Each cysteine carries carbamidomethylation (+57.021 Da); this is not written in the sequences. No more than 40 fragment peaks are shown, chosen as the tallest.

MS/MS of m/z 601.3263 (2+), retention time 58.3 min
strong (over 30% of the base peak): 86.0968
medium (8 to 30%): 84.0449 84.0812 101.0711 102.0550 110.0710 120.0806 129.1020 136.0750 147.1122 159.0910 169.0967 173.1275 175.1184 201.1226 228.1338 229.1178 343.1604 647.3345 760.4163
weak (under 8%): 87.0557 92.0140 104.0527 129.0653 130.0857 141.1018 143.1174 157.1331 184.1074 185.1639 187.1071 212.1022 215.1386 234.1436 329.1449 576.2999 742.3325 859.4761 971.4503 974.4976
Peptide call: GGIDVLANEVSK 99%
Mods: none; Mass error: +2.5 ppm; Share of listed intensity explained: 63%; Cleavages seen: 7 of 11; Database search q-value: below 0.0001; Source protein: Heat shock protein 70 (PANT1444_LOCUS20574, A0A7S0NFU7); Protein positions: 21-32; Taxon: Phaeocystis antarctica
Matched peaks: y1 at 147.1122, y2 at 234.1436, y5 at 576.2999, y6 at 647.3345, y7 at 760.4163, y8 at 859.4761, b3 at 228.1338, b4 at 343.1604, y1-H2O at 129.1020, y1-NH3 at 130.0857, a2 at 87.0557, int(VS-H2O) at 169.0967, int(VS) at 187.1071, int(ID-CO) at 201.1226, int(ID) at 229.1178, E-H2O immonium at 84.0449, K-NH3 immonium at 84.0812, L/I immonium at 86.0968, E immonium at 102.0550

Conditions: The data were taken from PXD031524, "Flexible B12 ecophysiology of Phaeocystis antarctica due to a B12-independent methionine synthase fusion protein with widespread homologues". Sample origin: Phaeocystis antarctica. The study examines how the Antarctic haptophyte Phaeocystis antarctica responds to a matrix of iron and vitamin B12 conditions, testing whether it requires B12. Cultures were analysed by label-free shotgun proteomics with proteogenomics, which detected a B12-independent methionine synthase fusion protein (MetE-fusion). Digestion of the proteins employed trypsin. Run on Q Exactive.